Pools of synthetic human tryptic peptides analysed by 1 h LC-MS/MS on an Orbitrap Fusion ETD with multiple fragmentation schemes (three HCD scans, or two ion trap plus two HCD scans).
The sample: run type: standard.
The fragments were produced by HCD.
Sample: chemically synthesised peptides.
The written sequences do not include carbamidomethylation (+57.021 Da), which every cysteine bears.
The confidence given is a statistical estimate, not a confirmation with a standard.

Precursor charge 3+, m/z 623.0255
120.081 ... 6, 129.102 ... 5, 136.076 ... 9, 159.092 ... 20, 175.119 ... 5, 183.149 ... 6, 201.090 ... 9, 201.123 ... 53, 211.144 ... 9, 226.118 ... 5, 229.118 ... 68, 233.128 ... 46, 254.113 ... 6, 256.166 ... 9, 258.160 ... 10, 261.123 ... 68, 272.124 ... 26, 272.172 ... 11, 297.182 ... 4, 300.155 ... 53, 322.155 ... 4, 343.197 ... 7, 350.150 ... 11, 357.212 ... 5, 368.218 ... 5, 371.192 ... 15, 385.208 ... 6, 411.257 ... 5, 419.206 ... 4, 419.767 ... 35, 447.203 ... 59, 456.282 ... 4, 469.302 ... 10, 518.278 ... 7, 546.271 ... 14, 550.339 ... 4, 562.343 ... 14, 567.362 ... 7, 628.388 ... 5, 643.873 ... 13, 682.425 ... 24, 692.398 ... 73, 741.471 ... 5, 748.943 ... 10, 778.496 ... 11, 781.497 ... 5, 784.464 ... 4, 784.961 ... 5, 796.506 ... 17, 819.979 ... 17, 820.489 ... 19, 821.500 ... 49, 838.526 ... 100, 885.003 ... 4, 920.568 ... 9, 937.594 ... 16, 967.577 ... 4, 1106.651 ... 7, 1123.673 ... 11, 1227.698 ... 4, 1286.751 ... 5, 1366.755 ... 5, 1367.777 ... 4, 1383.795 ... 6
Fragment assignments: {"175.119": "y1", "272.172": "y2", "628.388": "y5", "741.471": "y6", "838.526": "y7", "419.767": "y7++", "937.594": "y8", "469.302": "y8++", "1123.673": "y9", "562.343": "y9++", "643.873": "y10++", "1383.795": "y11", "692.398": "y11++", "748.943": "y12++", "784.464": "y13++", "819.979": "y14++", "229.118": "b2", "300.155": "b3", "371.192": "b4", "821.500": "y7-NH3", "411.257": "y7-NH3++", "920.568": "y8-NH3", "1106.651": "y9-NH3", "1366.755": "y11-NH3", "201.123": "a2", "343.197": "a4", "183.149": "internal LP-CO", "211.144": "internal LP", "233.128": "internal PY-CO", "254.113": "internal EAA-H2O", "256.166": "internal AAL", "261.123": "internal PY", "272.124": "internal EAA", "322.155": "internal YW-CO", "350.150": "internal YW", "385.208": "internal EAAL", "447.203": "internal PYW", "546.271": "internal PYWV", "567.362": "internal PLSLR", "136.076": "Imm-Y", "159.092": "Imm-W", "784.961": "y13++ 13C"}
Matches:
1) VEAALPYWVPLSLRPR | near certain, 99%
PTMs: none
Formula: C89H139N23O21
Theoretical neutral mass: 1866.0516 Da
Intensity explained: 85%
Measured neutral mass: 1866.055 Da